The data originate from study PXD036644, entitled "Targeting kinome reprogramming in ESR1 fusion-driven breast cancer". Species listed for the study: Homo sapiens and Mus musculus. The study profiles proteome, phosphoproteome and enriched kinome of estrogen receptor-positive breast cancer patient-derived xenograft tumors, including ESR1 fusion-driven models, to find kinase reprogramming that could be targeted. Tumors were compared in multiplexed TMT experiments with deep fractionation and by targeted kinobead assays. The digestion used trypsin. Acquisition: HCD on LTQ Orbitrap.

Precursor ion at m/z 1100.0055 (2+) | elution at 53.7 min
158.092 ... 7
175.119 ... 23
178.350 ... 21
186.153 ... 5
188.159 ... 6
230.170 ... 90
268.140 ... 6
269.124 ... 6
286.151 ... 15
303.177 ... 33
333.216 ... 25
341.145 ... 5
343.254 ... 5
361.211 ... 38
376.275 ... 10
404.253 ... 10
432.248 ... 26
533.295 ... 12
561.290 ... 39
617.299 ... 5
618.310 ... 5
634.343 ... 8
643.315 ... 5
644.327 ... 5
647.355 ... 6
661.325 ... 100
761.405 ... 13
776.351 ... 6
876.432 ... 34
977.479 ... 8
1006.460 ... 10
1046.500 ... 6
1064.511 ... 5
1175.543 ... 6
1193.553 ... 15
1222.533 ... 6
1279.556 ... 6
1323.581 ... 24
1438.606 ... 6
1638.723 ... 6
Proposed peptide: [TMT6plex]-MAETVDTSEMVN[Deamidated]GATEQR
Reliability: 99%
Calculated monoisotopic mass: 2198.0034 Da
Precursor mass error: -3.2 ppm
Intensity explained: 86%
Protein match: Spectrin beta chain, non-erythrocytic 1 (SPTBN1, Q01082)
Position in protein: 2141-2158
Protein's organism: Homo sapiens
Residues the ladder does not order: T4-V5, M10-V11, G13-E16
Annotation:
158.092 ... 7 y1-NH3
175.119 ... 23 y1
178.350 ... 21 ?
186.153 ... 5 ?
188.159 ... 6 ?
230.170 ... 90 tag ion
268.140 ... 6 ?
269.124 ... 6 ?
286.151 ... 15 y2-NH3
303.177 ... 33 y2
333.216 ... 25 a1
341.145 ... 5 ?
343.254 ... 5 ?
361.211 ... 38 b1
376.275 ... 10 ?
404.253 ... 10 a2
432.248 ... 26 b2
533.295 ... 12 a3
561.290 ... 39 b3
617.299 ... 5 ?
618.310 ... 5 ?
634.343 ... 8 ?
643.315 ... 5 y6-H2O
644.327 ... 5 b4-H2O
647.355 ... 6 ?
661.325 ... 100 y6
761.405 ... 13 b5
776.351 ... 6 y7
876.432 ... 34 b6
977.479 ... 8 b7
1006.460 ... 10 y9
1046.500 ... 6 b8-H2O
1064.511 ... 5 b8
1175.543 ... 6 b9-H2O
1193.553 ... 15 b9
1222.533 ... 6 y11
1279.556 ... 6 ?
1323.581 ... 24 y12
1438.606 ... 6 y13
1638.723 ... 6 y15